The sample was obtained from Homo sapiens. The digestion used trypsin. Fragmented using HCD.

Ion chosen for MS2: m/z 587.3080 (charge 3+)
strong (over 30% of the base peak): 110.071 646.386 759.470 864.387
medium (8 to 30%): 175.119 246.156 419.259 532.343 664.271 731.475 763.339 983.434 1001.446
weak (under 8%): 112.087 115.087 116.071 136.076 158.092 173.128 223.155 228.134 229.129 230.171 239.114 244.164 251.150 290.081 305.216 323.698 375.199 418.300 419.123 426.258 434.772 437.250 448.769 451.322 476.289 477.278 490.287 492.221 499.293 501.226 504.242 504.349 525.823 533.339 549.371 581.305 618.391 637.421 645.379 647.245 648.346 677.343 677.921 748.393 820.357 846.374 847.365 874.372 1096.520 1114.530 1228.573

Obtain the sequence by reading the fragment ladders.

Precursor at m/z 587.3080 and 3+, hence neutral mass 1758.902 Da.

y series | from C-terminus | start H2O + H+ (19.018):
y1 175.119: +156.101 = R
y2 246.156: +71.037 = A
y3 375.199: +129.043 = E
y4 504.242: +129.043 = E
y5 664.271: +160.029 = C(+57.02)
y6 763.339: +99.068 = V
y7 864.387: +101.048 = T
y8 1001.446: +137.059 = H
y9 1114.530: +113.084 = L/I
y10 1228.573: +114.043 = N
What remains between the final y ion and the whole peptide (MH+)? 531.34 = perhaps A + R, or L/I + N, or Q + V, after taking off the terminal +304.21 (order unknown)

b ions read from the N-terminal end; the starting point is a proton (1.007):
b1 419.259: +418.252 = N with the terminal +304.21
b2 532.343: +113.084 = L/I
b3 646.386: +114.043 = N
b4 759.470: +113.084 = L/I

Peptide match (tmtpro)-NLNLHTVC(cam)EEAR; calc. mass 1758.901 Da. The ladders do not distinguish L from I.

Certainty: 0.99
Fragment annotation: 110.07 immonium H, 646.39 b3, 864.39 y7, 759.47 b4, 763.34 y6, 175.12 y1, 1001.45 y8, 246.16 y2, 532.34 b2, 419.26 b1, 664.27 y5, 731.48 a4, 983.43 y8-H2O, 375.20 y3, 492.22 y8-H2O²⁺, 618.39 a3, 158.09 y1-NH3, 490.29 b6-H2O²⁺, 1114.53 y9, 419.12 internal-C(cam)EE, 499.29 b6²⁺, 1228.57 y10, 448.77 b5²⁺, 846.37 y7-H2O, 504.35 a2, 305.22 whole tag, 239.11 internal-HT, 112.09 immonium R-NH3, 290.08 internal-C(cam)E, 581.31 p-H2O³⁺, 504.24 y4, 647.25 y5-NH3, 501.23 y8²⁺, 229.13 y2-NH3, 228.13 internal-LN, 251.15 internal-LH, 847.37 y7-NH3, 1096.52 y9-H2O, 223.16 internal-LH-CO